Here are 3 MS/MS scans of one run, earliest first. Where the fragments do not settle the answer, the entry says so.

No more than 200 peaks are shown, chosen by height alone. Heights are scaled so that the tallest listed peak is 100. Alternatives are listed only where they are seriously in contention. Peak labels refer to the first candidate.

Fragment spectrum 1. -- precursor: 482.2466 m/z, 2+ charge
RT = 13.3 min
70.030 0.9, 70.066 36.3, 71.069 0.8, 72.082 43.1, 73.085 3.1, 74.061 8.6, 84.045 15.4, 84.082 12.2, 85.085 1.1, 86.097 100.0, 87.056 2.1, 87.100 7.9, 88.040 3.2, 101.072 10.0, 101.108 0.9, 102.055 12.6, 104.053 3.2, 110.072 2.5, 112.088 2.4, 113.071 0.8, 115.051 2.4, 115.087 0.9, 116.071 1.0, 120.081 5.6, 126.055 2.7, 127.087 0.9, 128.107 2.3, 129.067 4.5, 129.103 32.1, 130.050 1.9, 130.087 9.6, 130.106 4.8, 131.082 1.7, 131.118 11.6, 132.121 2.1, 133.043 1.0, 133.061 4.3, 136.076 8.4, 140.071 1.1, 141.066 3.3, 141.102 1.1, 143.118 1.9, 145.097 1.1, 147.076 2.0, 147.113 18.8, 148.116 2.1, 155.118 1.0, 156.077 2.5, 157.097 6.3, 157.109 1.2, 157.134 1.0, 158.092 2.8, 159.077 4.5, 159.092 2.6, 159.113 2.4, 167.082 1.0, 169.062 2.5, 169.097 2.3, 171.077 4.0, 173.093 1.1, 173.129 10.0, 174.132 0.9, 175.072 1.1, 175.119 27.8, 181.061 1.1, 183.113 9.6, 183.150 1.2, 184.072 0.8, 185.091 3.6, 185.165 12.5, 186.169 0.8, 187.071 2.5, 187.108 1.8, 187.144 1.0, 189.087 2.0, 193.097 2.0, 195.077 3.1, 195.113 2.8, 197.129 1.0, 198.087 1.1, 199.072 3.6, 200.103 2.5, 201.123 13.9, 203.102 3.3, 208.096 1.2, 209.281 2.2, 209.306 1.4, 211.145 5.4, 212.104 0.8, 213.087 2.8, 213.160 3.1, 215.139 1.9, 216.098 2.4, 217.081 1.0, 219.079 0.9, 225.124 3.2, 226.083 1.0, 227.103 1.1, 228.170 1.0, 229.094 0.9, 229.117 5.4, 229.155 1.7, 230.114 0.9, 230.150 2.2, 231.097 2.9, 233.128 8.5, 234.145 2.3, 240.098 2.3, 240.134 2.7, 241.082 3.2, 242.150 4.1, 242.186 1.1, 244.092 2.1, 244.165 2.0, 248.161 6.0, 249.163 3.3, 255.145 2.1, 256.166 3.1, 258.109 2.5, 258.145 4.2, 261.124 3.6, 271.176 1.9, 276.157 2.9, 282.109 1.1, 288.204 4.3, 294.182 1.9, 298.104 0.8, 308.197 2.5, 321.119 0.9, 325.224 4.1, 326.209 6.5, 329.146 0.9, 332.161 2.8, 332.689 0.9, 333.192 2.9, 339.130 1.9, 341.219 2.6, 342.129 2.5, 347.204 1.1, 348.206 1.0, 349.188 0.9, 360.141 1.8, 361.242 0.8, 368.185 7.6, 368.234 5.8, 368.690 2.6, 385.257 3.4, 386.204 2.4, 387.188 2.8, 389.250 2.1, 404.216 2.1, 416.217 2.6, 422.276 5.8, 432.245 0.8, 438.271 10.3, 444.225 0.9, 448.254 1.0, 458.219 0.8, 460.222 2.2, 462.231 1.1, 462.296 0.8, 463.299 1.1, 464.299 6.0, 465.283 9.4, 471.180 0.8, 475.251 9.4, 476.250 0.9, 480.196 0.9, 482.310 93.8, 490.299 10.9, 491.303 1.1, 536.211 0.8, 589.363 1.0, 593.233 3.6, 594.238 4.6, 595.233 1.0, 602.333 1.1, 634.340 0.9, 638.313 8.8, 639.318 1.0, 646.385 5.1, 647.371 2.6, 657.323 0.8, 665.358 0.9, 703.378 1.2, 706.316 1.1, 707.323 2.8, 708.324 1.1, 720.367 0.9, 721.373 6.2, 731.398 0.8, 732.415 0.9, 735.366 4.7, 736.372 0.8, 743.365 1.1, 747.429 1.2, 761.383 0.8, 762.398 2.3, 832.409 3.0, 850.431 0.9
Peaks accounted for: y(1) +K 147.113, y(2) +E 276.157, y(3) +Q 404.216, y(4) +A 475.251, y(5) +Y 638.313, y(6) +P 735.366, y(6)^2 368.185, b(2) +LD 229.117, y(1)-H2O 129.103, y(1)-NH3 130.087, y(2)-H2O 258.145, y(3)-H2O 386.204, y(3)-NH3 387.188, y(4)-NH3 458.219, a(2) 201.123, int AQE 329.146, int PYA 332.161, int PYAQ 460.222, imm(P) 70.066, imm(E-H2O) 84.045, imm(K-NH3) 84.082, imm(L/I) 86.097, imm(D) 88.040, imm(Q) 101.072, imm(K) 101.108, imm(E) 102.055, imm(Y) 136.076, imm(P) isotope 71.069, imm(K-NH3) isotope 85.085, imm(L/I) isotope 87.100, y(1)-H2O isotope 130.106, y(1) isotope 148.116, y(6)^2 isotope 368.690, y(4) isotope 476.250, y(5) isotope 639.318, y(6) isotope 736.372
Shortlist:
#1 LDPYAQEK (confidence 95%)
Calculated mass: 962.4709 Da; Share of listed intensity explained: 38%; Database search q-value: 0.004; Taxon: Felis catus; Observed mass: 962.479 Da

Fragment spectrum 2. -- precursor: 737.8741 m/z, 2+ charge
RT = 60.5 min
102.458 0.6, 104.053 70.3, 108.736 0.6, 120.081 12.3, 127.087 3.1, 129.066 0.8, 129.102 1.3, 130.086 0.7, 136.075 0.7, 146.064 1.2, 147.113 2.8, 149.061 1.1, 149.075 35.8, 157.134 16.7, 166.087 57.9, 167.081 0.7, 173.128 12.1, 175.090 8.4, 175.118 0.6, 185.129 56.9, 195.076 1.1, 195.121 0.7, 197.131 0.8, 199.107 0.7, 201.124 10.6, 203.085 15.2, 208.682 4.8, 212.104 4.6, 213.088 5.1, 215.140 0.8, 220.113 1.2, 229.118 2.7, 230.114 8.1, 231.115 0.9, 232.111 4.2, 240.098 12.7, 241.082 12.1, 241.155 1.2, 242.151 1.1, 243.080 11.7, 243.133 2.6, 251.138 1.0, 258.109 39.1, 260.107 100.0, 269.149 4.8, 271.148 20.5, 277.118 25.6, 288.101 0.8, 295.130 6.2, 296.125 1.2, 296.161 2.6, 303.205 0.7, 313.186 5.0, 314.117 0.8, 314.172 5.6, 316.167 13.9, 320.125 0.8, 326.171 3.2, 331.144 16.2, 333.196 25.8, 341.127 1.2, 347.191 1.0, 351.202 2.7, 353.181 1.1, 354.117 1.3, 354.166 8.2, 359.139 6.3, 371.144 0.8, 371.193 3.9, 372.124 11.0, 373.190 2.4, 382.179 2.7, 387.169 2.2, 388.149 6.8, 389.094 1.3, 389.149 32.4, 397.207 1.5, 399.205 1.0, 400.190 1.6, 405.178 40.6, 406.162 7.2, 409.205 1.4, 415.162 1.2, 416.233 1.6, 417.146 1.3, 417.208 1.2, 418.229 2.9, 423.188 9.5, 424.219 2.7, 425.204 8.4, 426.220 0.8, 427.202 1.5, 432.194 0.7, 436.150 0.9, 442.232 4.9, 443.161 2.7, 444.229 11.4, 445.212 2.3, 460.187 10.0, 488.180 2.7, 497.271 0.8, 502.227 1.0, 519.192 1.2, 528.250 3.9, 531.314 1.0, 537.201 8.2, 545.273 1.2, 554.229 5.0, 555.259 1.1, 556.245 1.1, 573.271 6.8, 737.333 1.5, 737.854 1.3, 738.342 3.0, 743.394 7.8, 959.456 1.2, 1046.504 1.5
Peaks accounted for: y(1) +K 147.113, y(3) +AE 347.191, y(4) +A 418.229, y(5) +L 531.314, y(7) +PD 743.394, y(9) +TD 959.456, y(10) +S 1046.504, b(2) +SL 201.124, y(1)-H2O 129.102, y(1)-NH3 130.086, a(2) 173.128
Shortlist:
#1 SLDLSTDPDLAAEK (confidence 40%)
#2 another sequence or form (confidence 60%)
Observed mass: 1473.734 Da

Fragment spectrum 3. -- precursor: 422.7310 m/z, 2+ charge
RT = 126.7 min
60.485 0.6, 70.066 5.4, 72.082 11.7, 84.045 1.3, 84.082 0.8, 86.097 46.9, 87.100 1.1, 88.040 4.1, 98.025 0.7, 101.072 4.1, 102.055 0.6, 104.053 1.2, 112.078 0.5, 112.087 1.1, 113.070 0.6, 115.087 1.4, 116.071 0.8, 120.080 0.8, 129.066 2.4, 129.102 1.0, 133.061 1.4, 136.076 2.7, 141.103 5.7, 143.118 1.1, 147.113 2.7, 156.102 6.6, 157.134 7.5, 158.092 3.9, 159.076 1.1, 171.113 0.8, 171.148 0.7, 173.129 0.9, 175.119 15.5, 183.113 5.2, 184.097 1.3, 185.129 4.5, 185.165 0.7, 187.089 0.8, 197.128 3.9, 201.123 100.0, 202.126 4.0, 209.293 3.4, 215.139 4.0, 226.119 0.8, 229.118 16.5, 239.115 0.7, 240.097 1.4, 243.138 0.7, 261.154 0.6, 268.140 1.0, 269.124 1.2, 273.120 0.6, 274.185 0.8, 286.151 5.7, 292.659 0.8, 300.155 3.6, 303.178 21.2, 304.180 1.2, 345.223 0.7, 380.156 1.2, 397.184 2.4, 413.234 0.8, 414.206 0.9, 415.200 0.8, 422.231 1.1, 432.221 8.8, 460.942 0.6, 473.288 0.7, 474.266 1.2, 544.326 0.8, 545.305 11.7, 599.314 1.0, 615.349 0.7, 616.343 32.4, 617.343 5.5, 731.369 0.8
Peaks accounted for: y(1) +R 175.119, y(2) +Q 303.178, y(3) +E 432.221, y(4) +L 545.305, y(5) +A 616.343, b(2) +DI 229.118, b(3) +A 300.155, y(1)-NH3 158.092, y(2)-NH3 286.151, y(3)-H2O 414.206, y(5)-NH3 599.314, a(1) 88.040, a(2) 201.123, int IA-CO 157.134, int IA 185.129, imm(E-H2O) 84.045, imm(L/I) 86.097, imm(Q) 101.072, imm(E) 102.055, imm(R-NH3) 112.087, imm(L/I) isotope 87.100, a(2) isotope 202.126, y(2) isotope 304.180, y(5) isotope 617.343
Shortlist:
#1 DIALEQR (confidence 80%)
#2 another sequence or form (confidence 20%)
Observed mass: 843.447 Da

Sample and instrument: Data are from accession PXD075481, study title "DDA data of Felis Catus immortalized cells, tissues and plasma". The sample originates from Felis catus. Tissue homogenized in 8 M urea, reduced (TCEP), alkylated (iodoacetamide), trypsin digested, C18 cleaned; nanoLC DDA on Q Exactive HF, mostly 4 h gradients, three replicate runs per tissue. The sample: material: brain tissue; health: healthy. Cleavage enzyme: trypsin. The measurements used Q Exactive HF as the mass spectrometer and HCD for fragmentation.